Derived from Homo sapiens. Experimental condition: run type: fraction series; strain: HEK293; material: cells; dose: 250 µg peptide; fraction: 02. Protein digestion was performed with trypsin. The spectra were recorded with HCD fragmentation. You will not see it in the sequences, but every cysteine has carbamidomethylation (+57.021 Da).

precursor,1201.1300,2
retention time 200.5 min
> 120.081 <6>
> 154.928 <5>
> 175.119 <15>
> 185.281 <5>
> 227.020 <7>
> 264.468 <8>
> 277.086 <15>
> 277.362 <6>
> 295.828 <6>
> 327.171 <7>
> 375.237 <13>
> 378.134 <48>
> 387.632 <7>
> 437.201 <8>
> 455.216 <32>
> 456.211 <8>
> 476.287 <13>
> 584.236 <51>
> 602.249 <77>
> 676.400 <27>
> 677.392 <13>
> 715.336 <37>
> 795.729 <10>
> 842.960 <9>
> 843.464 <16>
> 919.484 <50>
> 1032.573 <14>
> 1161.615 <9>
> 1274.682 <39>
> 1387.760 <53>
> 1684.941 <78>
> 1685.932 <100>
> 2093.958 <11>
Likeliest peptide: Q[Deamidated]LTEMLPSILNQLGADSLTSLR (tentative, 50%); QLTEMLPSILNQLGADSLTSLR via the M+1 peak (speculative, 35%)
Protein: Transcription factor BTF3 (BTF3, P20290)
Protein's organism: Homo sapiens
Marked peaks, taking the likeliest candidate: 175.119: y1, 375.237: y3, 455.216: b4-H2O, 476.287: y4, 676.400: y6, 842.960: y16++, 843.464: y16++ iso1, 919.484: y9, 1032.573: y10, 1274.682: y12, 1387.760: y13, 1684.941: y16, 1685.932: y16 iso1